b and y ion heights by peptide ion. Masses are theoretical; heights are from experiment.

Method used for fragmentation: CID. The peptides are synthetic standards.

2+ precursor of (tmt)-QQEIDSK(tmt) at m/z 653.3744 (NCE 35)
Mz=358.229, I=120, ion=b1+
Mz=376.276, I=70, ion=y1+
Mz=463.308, I=1000, ion=y2+
Mz=486.287, I=100, ion=b2+
Mz=578.335, I=180, ion=y3+
Mz=615.330, I=220, ion=b3+
Mz=691.419, I=170, ion=y4+
Mz=728.414, I=100, ion=b4+
Mz=820.461, I=90, ion=y5+
Mz=843.441, I=890, ion=b5+
Mz=930.473, I=90, ion=b6+
Mz=948.520, I=170, ion=y6+

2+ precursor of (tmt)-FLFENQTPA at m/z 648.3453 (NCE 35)
Mz=187.108, I=140, ion=y2+
Mz=288.155, I=50, ion=y3+
Mz=490.323, I=10, ion=b2+
Mz=530.257, I=20, ion=y5+
Mz=637.391, I=20, ion=b3+
Mz=659.299, I=20, ion=y6+
Mz=766.434, I=40, ion=b4+
Mz=880.477, I=20, ion=b5+
Mz=1008.535, I=80, ion=b6+
Mz=1109.583, I=1000, ion=b7+

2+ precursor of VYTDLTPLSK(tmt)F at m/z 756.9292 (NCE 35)
Mz=364.187, I=14, ion=b3+
Mz=410.760, I=43, ion=y5++
Mz=461.284, I=29, ion=y6++
Mz=479.214, I=43, ion=b4+
Mz=523.344, I=100, ion=y2+
Mz=575.339, I=57, ion=y8++
Mz=592.298, I=143, ion=b5+
Mz=610.376, I=100, ion=y3+
Mz=625.863, I=57, ion=y9++
Mz=693.345, I=314, ion=b6+
Mz=707.395, I=29, ion=y10++
Mz=723.460, I=29, ion=y4+
Mz=820.513, I=1000, ion=y5+
Mz=903.482, I=29, ion=b8+
Mz=921.561, I=257, ion=y6+
Mz=990.514, I=14, ion=b9+
Mz=1034.645, I=29, ion=y7+
Mz=1149.672, I=14, ion=y8+

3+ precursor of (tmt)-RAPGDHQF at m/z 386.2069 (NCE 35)
Mz=166.086, I=50, ion=y1+
Mz=193.639, I=20, ion=b1++
Mz=229.158, I=20, ion=b2++
Mz=273.619, I=20, ion=y4++
Mz=277.684, I=200, ion=b3++
Mz=294.145, I=380, ion=y2+
Mz=306.195, I=40, ion=b4++
Mz=363.708, I=450, ion=b5++
Mz=432.238, I=1000, ion=b6++
Mz=496.267, I=260, ion=b7++
Mz=726.410, I=20, ion=b5+

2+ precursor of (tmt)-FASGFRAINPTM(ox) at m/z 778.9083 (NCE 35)
Mz=377.239, I=200, ion=b1+
Mz=448.276, I=200, ion=b2+
Mz=597.335, I=600, ion=b9++
Mz=696.385, I=1000, ion=b11++
Mz=739.398, I=200, ion=b5+
Mz=1079.620, I=200, ion=b8+
Mz=1193.663, I=600, ion=b9+

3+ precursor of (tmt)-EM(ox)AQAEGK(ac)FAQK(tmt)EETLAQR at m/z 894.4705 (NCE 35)
Mz=303.178, I=70, ion=y2+
Mz=359.213, I=430, ion=b1+
Mz=374.215, I=160, ion=y3+
Mz=423.719, I=60, ion=y7++
Mz=487.299, I=200, ion=y4+
Mz=506.248, I=130, ion=b2+
Mz=566.779, I=80, ion=b8++
Mz=577.285, I=230, ion=b3+
Mz=588.346, I=870, ion=y5+
Mz=602.348, I=420, ion=y8++
Mz=640.313, I=70, ion=b9++
Mz=666.378, I=350, ion=y9++
Mz=675.832, I=160, ion=b10++
Mz=701.896, I=660, ion=y10++
Mz=705.344, I=420, ion=b4+
Mz=717.389, I=730, ion=y6+
Mz=739.861, I=260, ion=b11++
Mz=775.430, I=880, ion=y11++
Mz=776.381, I=430, ion=b5+
Mz=846.432, I=890, ion=y7+
Mz=860.483, I=730, ion=y12++
Mz=905.424, I=340, ion=b6+
Mz=918.490, I=370, ion=b12++
Mz=953.515, I=540, ion=y14++
Mz=962.445, I=230, ion=b7+
Mz=983.011, I=360, ion=b13++
Mz=989.034, I=880, ion=y15++
Mz=1047.532, I=1000, ion=b14++
Mz=1053.063, I=360, ion=y16++
Mz=1088.582, I=750, ion=y17++
Mz=1098.056, I=260, ion=b15++
Mz=1132.551, I=450, ion=b8+
Mz=1154.598, I=590, ion=b16++
Mz=1162.099, I=430, ion=y18++
Mz=1190.117, I=340, ion=b17++
Mz=1203.689, I=360, ion=y8+
Mz=1254.146, I=820, ion=b18++
Mz=1279.619, I=160, ion=b9+
Mz=1331.748, I=240, ion=y9+
Mz=1350.656, I=60, ion=b10+
Mz=1402.785, I=250, ion=y10+
Mz=1478.715, I=70, ion=b11+
Mz=1549.854, I=100, ion=y11+
Mz=1776.981, I=40, ion=y13+
Mz=1906.023, I=10, ion=y14+
Mz=1977.060, I=50, ion=y15+

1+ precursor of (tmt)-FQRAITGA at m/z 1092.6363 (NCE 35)
Mz=377.239, I=100, ion=b1+
Mz=505.297, I=130, ion=b2+
Mz=588.346, I=80, ion=y6+
Mz=661.398, I=360, ion=b3+
Mz=716.405, I=100, ion=y7+
Mz=732.435, I=90, ion=b4+
Mz=845.519, I=170, ion=b5+
Mz=946.567, I=80, ion=b6+
Mz=1003.589, I=1000, ion=b7+

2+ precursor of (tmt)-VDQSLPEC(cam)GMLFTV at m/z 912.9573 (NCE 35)
Mz=329.239, I=10, ion=b1+
Mz=366.202, I=30, ion=y3+
Mz=444.266, I=20, ion=b2+
Mz=479.286, I=20, ion=y4+
Mz=572.324, I=20, ion=b3+
Mz=659.356, I=30, ion=b4+
Mz=667.348, I=20, ion=y6+
Mz=772.440, I=1000, ion=b5+
Mz=827.379, I=40, ion=y7+
Mz=869.493, I=50, ion=b6+
Mz=956.422, I=10, ion=y8+
Mz=998.536, I=40, ion=b7+
Mz=1053.474, I=620, ion=y9+
Mz=1158.566, I=40, ion=b8+
Mz=1215.588, I=20, ion=b9+
Mz=1346.628, I=60, ion=b10+
Mz=1459.712, I=70, ion=b11+

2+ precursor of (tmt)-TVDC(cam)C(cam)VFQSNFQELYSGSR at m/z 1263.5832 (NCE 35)
Mz=406.204, I=67, ion=y4+
Mz=430.286, I=133, ion=b2+
Mz=545.313, I=1000, ion=b3+
Mz=569.268, I=200, ion=y5+
Mz=682.352, I=283, ion=y6+
Mz=705.344, I=133, ion=b4+
Mz=781.865, I=17, ion=y13++
Mz=811.394, I=200, ion=y7+
Mz=831.400, I=33, ion=y14++
Mz=865.375, I=450, ion=b5+
Mz=911.415, I=33, ion=y15++
Mz=939.453, I=250, ion=y8+
Mz=964.443, I=600, ion=b6+
Mz=991.430, I=17, ion=y16++
Mz=1086.521, I=300, ion=y9+
Mz=1098.478, I=33, ion=y18++
Mz=1111.511, I=533, ion=b7+
Mz=1200.564, I=433, ion=y10+
Mz=1239.570, I=650, ion=b8+
Mz=1287.596, I=667, ion=y11+
Mz=1326.602, I=133, ion=b9+
Mz=1415.655, I=350, ion=y12+
Mz=1440.645, I=200, ion=b10+
Mz=1562.723, I=700, ion=y13+
Mz=1587.713, I=133, ion=b11+
Mz=1661.792, I=217, ion=y14+
Mz=1715.772, I=133, ion=b12+
Mz=1821.823, I=167, ion=y15+
Mz=1844.814, I=283, ion=b13+
Mz=1957.899, I=200, ion=b14+
Mz=1981.853, I=900, ion=y16+

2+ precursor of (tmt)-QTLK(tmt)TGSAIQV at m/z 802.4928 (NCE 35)
Mz=358.229, I=40, ion=b1+
Mz=359.229, I=10, ion=y3+
Mz=430.266, I=10, ion=y4+
Mz=459.276, I=30, ion=b2+
Mz=515.837, I=40, ion=b5++
Mz=544.347, I=30, ion=b6++
Mz=572.361, I=30, ion=b3+
Mz=573.358, I=30, ion=y9++
Mz=574.320, I=10, ion=y6+
Mz=587.863, I=150, ion=b7++
Mz=623.882, I=510, ion=y10++
Mz=675.367, I=10, ion=y7+
Mz=679.924, I=530, ion=b9++
Mz=743.953, I=1000, ion=b10++
Mz=929.618, I=50, ion=b4+
Mz=1030.666, I=20, ion=b5+
Mz=1032.625, I=40, ion=y8+
Mz=1087.688, I=10, ion=b6+
Mz=1145.709, I=20, ion=y9+
Mz=1174.720, I=20, ion=b7+
Mz=1245.757, I=40, ion=b8+
Mz=1246.757, I=70, ion=y10+
Mz=1358.841, I=60, ion=b9+

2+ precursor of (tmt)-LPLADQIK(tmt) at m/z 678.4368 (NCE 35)
Mz=343.254, I=400, ion=b1+
Mz=376.276, I=150, ion=y1+
Mz=402.245, I=70, ion=y5++
Mz=440.307, I=10, ion=b2+
Mz=489.360, I=80, ion=y2+
Mz=507.313, I=100, ion=y7++
Mz=553.391, I=50, ion=b3+
Mz=617.418, I=400, ion=y3+
Mz=624.428, I=60, ion=b4+
Mz=732.445, I=90, ion=y4+
Mz=739.455, I=360, ion=b5+
Mz=803.482, I=100, ion=y5+
Mz=867.514, I=60, ion=b6+
Mz=916.567, I=40, ion=y6+
Mz=980.598, I=80, ion=b7+
Mz=1013.619, I=1000, ion=y7+

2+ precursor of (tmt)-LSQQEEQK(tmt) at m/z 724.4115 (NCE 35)
Mz=343.254, I=450, ion=b1+
Mz=376.276, I=430, ion=y1+
Mz=430.286, I=350, ion=b2+
Mz=445.743, I=70, ion=y5++
Mz=504.334, I=540, ion=y2+
Mz=509.772, I=30, ion=y6++
Mz=553.288, I=30, ion=y7++
Mz=558.345, I=220, ion=b3+
Mz=633.377, I=520, ion=y3+
Mz=686.403, I=280, ion=b4+
Mz=762.419, I=250, ion=y4+
Mz=815.446, I=570, ion=b5+
Mz=890.478, I=250, ion=y5+
Mz=944.489, I=570, ion=b6+
Mz=1018.537, I=230, ion=y6+
Mz=1072.547, I=240, ion=b7+
Mz=1105.569, I=1000, ion=y7+

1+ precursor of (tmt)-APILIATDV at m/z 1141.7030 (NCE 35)
Mz=398.260, I=30, ion=b2+
Mz=511.344, I=180, ion=b3+
Mz=624.428, I=540, ion=b4+
Mz=737.512, I=740, ion=b5+
Mz=808.549, I=560, ion=b6+
Mz=841.503, I=160, ion=y8+
Mz=909.597, I=360, ion=b7+
Mz=1024.624, I=1000, ion=b8+